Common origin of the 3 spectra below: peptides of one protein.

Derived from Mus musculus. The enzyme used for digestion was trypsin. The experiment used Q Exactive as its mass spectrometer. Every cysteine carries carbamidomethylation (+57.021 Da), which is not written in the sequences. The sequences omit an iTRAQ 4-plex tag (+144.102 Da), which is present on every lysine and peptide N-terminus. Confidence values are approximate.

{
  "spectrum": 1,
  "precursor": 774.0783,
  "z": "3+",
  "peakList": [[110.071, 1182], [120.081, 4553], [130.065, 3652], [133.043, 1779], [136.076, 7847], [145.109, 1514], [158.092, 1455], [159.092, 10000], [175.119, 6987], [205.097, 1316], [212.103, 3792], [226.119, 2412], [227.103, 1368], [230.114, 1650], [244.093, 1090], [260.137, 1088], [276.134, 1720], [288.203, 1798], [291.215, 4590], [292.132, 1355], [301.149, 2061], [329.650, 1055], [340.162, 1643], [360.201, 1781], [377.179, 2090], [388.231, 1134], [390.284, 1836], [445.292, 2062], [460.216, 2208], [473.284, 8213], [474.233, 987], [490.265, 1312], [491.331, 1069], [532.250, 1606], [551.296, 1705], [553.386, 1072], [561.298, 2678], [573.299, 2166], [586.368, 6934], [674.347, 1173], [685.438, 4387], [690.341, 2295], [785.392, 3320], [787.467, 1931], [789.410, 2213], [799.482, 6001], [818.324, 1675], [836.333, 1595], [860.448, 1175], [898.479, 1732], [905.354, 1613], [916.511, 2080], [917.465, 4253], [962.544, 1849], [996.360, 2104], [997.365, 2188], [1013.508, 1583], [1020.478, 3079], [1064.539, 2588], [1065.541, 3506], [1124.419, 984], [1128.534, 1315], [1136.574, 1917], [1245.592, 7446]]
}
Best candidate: TNLIVNYLPQNMTQEELR
Probability: 90%
Not ruled out: -
Annotation:
- imm Y, 136.076
- tag ion, 145.109
- y1-NH3, 158.092
- y1, 175.119
- y2, 288.203
- int PQN, 340.162
- b2, 360.201
- int VNY, 377.179
- a3, 445.292
- b3, 473.284
- int IVNY, 490.265
- b4, 586.368
- y5, 674.347
- b5, 685.438
- b6, 799.482
- b7, 962.544
- y8, 1020.478
- y10, 1245.592

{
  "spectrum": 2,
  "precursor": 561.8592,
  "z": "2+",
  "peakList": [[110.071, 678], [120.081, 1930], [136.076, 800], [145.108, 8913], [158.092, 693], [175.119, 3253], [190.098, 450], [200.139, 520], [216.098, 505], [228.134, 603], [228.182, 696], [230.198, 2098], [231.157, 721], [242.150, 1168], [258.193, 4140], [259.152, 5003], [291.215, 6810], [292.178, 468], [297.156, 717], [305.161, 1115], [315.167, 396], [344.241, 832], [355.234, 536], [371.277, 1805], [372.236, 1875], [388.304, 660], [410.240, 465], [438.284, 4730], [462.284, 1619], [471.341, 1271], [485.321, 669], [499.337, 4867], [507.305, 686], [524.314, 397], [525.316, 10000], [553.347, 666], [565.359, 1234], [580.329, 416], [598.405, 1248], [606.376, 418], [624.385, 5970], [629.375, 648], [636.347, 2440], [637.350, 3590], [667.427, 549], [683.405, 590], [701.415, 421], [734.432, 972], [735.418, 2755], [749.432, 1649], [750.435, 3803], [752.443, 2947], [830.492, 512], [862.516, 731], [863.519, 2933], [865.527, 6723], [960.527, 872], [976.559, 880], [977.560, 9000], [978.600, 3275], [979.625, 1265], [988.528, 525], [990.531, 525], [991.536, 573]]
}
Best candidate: ILQVSFK
Probability: 99%
Not ruled out: -
Annotation:
- imm F, 120.081
- tag ion, 145.108
- int QV-CO, 200.139
- int QV, 228.134
- a1, 230.198
- int LQ, 242.150
- b1, 258.193
- y1, 291.215
- int QVS-H2O, 297.156
- int QVS, 315.167
- b2, 371.277
- y2, 438.284
- a3, 471.341
- b3, 499.337
- y3-H2O, 507.305
- y3, 525.316
- precursor-NH3²⁺, 553.347
- b4, 598.405
- y4-H2O, 606.376
- y4, 624.385
- b5-H2O, 667.427
- y5-H2O, 734.432
- y5-NH3, 735.418
- y5, 752.443
- y6, 865.527

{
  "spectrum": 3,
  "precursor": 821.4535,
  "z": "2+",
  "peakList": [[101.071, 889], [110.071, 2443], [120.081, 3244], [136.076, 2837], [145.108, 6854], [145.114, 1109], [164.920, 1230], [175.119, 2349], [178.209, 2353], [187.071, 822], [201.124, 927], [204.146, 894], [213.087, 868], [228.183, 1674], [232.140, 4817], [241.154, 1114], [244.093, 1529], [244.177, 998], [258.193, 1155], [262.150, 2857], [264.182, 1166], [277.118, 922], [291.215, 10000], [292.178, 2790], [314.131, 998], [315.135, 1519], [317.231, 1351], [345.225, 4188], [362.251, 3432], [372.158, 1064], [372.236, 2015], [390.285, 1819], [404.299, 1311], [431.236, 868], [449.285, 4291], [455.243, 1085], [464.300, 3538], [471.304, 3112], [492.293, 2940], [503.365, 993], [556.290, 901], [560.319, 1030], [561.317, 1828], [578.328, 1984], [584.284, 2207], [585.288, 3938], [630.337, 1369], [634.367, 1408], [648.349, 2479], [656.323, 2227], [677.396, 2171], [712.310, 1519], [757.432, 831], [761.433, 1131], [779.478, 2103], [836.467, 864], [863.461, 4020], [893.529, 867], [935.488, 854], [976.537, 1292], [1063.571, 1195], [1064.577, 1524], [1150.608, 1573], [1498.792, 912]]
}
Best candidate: SLFSSIGEVESAK
Probability: 99%
Not ruled out: -
Annotation:
- imm F, 120.081
- tag ion, 145.108
- int GE, 187.071
- int SI, 201.124
- a1, 204.146
- b1, 232.140
- y1, 291.215
- a2, 317.231
- b2, 345.225
- y2, 362.251
- y3, 449.285
- a3, 464.300
- b3, 492.293
- y4-H2O, 560.319
- b4-H2O, 561.317
- y4, 578.328
- b5-H2O, 648.349
- y5, 677.396
- b6-H2O, 761.433
- b7, 836.467
- y7, 863.461
- y8, 976.537
- y9, 1063.571
- b9, 1064.577
- y10, 1150.608

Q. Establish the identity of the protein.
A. ELAV-like protein 1 (Elavl1, P70372).

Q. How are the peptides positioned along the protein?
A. TNLIVNYLPQNMTQEELR (20-37), SLFSSIGEVESAK (38-50), ILQVSFK (314-320).

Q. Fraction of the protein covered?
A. 38 out of 326 residues (12%).